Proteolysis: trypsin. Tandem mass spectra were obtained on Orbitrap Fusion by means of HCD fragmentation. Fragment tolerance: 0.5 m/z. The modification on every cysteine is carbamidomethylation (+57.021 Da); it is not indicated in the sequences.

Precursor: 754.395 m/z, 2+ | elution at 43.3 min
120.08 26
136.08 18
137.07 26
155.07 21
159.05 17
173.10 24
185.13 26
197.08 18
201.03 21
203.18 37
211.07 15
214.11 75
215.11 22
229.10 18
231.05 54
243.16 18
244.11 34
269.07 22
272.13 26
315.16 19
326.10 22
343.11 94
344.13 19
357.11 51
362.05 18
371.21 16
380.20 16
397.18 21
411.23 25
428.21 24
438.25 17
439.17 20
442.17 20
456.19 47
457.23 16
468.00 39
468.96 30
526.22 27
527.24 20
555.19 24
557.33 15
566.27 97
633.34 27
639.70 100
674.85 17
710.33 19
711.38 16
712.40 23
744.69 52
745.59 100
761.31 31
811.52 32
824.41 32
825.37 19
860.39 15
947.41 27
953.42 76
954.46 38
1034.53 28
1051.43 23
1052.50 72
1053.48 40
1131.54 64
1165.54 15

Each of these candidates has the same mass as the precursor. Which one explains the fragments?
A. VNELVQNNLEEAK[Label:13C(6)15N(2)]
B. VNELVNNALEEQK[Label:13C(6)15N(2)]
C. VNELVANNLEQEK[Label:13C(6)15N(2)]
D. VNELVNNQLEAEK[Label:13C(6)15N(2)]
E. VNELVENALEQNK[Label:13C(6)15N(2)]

(E)

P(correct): 99%
Interpreted peaks: {"137.07": "y1-H2O", "155.07": "y1", "197.08": "b2-NH3", "214.11": "b2", "269.07": "y2", "315.16": "a3", "326.10": "b3-NH3", "343.11": "b3", "380.20": "y3-NH3", "397.18": "y3", "428.21": "a4", "438.25": "b4-H2O", "439.17": "b4-NH3", "456.19": "b4", "457.23": "b4 M+1", "526.22": "y4", "555.19": "b5", "710.33": "y6", "745.59": "prec-H2O 2+", "824.41": "y7", "825.37": "y7 M+1", "953.42": "y8", "954.46": "y8 M+1", "1034.53": "y9-H2O", "1052.50": "y9", "1053.48": "y9 M+1", "1165.54": "y10"}